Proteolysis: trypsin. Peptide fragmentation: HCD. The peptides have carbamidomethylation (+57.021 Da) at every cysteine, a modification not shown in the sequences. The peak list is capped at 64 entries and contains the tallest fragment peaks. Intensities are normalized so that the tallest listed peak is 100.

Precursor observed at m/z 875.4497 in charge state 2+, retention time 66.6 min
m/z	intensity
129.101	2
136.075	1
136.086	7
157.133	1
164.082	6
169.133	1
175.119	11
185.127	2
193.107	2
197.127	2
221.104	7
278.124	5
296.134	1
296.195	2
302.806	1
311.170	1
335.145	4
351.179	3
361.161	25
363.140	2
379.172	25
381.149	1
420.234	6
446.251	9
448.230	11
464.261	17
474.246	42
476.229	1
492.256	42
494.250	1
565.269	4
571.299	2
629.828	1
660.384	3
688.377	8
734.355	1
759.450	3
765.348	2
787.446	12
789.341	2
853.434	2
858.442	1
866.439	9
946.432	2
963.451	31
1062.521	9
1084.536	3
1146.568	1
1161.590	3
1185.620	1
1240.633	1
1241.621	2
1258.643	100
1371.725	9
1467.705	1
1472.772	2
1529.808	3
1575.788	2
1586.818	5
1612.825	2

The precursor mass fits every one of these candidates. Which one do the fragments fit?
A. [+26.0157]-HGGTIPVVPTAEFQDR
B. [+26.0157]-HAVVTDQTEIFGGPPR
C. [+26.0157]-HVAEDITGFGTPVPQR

Option: A; peptide: [+26.0157]-HGGTIPVVPTAEFQDR.

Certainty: very likely
Ion assignments: {"136.086": "a1", "164.082": "b1", "169.133": "int PV-CO", "175.119": "y1", "193.107": "a2", "197.127": "int PV", "221.104": "b2", "278.124": "b3", "296.195": "int PVV", "351.179": "a4", "361.161": "b4-H2O", "379.172": "b4", "464.261": "a5", "474.246": "b5-H2O", "492.256": "b5", "565.269": "y4", "571.299": "b6-H2O", "629.828": "y11^2", "660.384": "a7", "688.377": "b7", "759.450": "a8", "765.348": "y6", "787.446": "b8", "866.439": "precursor-H2O^2", "946.432": "y8-NH3", "963.451": "y8", "1062.521": "y9", "1161.590": "y10", "1185.620": "b12", "1240.633": "y11-H2O", "1241.621": "y11-NH3", "1258.643": "y11", "1371.725": "y12", "1472.772": "y13", "1529.808": "y14", "1575.788": "b15", "1586.818": "y15"}